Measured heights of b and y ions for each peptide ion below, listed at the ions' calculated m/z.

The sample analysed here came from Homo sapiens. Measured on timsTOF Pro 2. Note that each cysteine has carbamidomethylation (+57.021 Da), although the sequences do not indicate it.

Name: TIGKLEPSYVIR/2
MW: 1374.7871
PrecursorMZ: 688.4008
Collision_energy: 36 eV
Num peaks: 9
288.203 35 y2
400.255 100 b4
513.340 22 b5
642.382 38 b6
734.420 81 y6
863.462 78 y7
976.546 87 y8
1088.599 17 b10
1161.663 36 y10

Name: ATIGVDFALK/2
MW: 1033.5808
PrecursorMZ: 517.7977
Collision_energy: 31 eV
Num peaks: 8
260.197 17 y2
331.234 24 y3
478.302 28 y4
593.329 62 y5
692.398 26 y6
749.419 100 y7
862.503 17 y8
963.551 11 y9

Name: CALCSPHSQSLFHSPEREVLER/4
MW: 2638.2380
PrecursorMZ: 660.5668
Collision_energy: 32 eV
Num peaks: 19
232.075 37 b2
345.159 46 b3
401.233 46 y6^2+
417.246 54 y3
514.280 77 y8^2+
516.314 77 y4
557.796 26 y9^2+
626.326 65 y10^2+
645.357 12 y5
699.860 100 y11^2+
756.402 75 y12^2+
799.918 81 y13^2+
863.947 56 y14^2+
907.463 22 y15^2+
975.993 56 y16^2+
1024.519 22 y17^2+
1027.553 46 y8
1068.035 33 y18^2+
1148.050 96 y19^2+

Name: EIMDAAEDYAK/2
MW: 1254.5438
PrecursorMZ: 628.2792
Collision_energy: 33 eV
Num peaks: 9
218.150 13 y2
243.134 68 b2
381.213 58 y3
496.240 94 y4
625.283 43 y5
696.320 47 y6
767.357 30 y7
882.384 87 y8
1013.424 100 y9

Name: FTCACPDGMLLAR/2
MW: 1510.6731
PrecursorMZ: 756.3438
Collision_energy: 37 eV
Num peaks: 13
249.123 51 b2
359.240 49 y3
409.154 53 b3
472.324 16 y4
480.191 45 b4
640.222 50 b5
660.386 48 y6
775.413 18 y7
872.466 100 y8
1032.496 35 y9
1103.534 42 y10
1263.564 34 y11
1364.612 23 y12

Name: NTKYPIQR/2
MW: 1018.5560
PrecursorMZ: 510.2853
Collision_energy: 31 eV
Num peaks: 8
216.098 4 b2
303.178 14 y2
416.262 4 y3
507.256 12 b4
513.314 100 y4
676.378 58 y5
804.473 28 y6
905.520 3 y7

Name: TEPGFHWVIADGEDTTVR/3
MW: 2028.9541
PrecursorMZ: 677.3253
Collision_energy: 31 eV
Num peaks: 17
231.098 29 b2
476.283 36 y4
477.727 27 b8^2+
591.310 39 y5
720.333 7 b13^2+
749.868 7 y13^2+
777.374 49 y7
851.913 7 y15^2+
892.401 16 y8
900.439 100 y16^2+
954.447 14 b8
963.438 29 y9
1076.522 14 y10
1175.590 16 y11
1310.616 35 b12
1361.670 7 y12
1498.729 7 y13

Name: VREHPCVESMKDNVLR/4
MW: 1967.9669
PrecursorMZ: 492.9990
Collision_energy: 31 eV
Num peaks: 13
288.203 12 y2
385.219 12 b3
387.271 100 y3
390.185 60 b6^2+
438.242 66 y7^2+
501.314 28 y4
504.240 96 b8^2+
522.278 78 b4
616.341 48 y5
619.331 27 b5
744.436 33 y6
962.509 82 y8
1091.551 91 y9

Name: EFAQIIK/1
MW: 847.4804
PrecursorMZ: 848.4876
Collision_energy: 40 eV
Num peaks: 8
348.155 51 b3
373.281 44 y3
476.214 99 b4
501.340 30 y4
572.377 34 y5
589.298 100 b5
702.382 48 b6
719.445 32 y6